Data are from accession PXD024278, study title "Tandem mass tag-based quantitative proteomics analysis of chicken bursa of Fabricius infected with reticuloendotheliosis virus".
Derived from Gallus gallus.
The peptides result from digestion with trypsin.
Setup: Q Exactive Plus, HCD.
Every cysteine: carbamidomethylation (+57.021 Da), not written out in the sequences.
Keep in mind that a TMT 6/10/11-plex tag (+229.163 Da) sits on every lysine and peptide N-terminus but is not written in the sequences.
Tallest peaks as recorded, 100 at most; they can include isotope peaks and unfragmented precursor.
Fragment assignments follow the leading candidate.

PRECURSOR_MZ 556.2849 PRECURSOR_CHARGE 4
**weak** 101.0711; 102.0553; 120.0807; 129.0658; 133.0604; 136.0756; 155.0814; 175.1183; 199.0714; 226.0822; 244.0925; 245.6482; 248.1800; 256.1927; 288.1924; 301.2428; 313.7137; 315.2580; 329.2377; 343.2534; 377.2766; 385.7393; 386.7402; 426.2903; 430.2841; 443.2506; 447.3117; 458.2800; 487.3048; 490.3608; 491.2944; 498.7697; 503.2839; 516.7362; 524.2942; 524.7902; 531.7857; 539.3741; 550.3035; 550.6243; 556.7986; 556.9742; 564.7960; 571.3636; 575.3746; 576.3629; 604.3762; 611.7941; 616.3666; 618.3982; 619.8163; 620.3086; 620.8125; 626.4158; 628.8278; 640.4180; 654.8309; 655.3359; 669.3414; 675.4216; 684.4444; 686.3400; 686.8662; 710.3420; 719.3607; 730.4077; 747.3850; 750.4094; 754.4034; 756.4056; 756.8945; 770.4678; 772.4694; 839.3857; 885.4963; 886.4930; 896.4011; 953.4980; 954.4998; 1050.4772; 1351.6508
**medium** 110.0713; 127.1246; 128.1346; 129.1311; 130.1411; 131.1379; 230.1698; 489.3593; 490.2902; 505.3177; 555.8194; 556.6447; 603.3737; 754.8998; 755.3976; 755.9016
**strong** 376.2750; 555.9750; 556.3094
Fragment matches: {"376.2750": "y1 +K", "489.3593": "y2 +I", "626.4158": "y3 +H", "313.7137": "y3²⁺", "770.4678": "y5 +GS", "385.7393": "y5²⁺", "885.4963": "y6 +D", "443.2506": "y6²⁺", "564.7960": "y8²⁺ +DQ", "628.8278": "y9²⁺ +Q", "686.3400": "y10²⁺ +D", "343.2534": "b1 +I", "490.2902": "b2 +M(+15.99)", "603.3737": "b3 +I", "750.4094": "b4 +M(+15.99)", "498.7697": "y7-NH3²⁺", "619.8163": "y9-H2O²⁺", "620.3086": "y9-NH3²⁺", "426.2903": "b2-CH4SO", "539.3741": "b3-CH4SO", "315.2580": "a1", "575.3746": "a3", "244.0925": "int(DQ)", "101.0711": "imm(Q)", "110.0713": "imm(H)", "230.1698": "whole tag", "127.1246": "reporter ion", "128.1346": "reporter ion", "129.1311": "reporter ion", "130.1411": "reporter ion", "131.1379": "reporter ion", "377.2766": "y1 13C", "490.3608": "y2 13C", "491.2944": "b2 13C", "604.3762": "b3 13C", "620.8125": "y9-NH3²⁺ 13C", "886.4930": "y6 13C"}
Best hit: IM(+15.99)IM(+15.99)TDQDQDGSHIK
P(correct): 99%
Precursor mass error: -0.9 ppm; Matched intensity: 47%; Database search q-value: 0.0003; Order not shown by the fragments: D8-Q9, G11-S12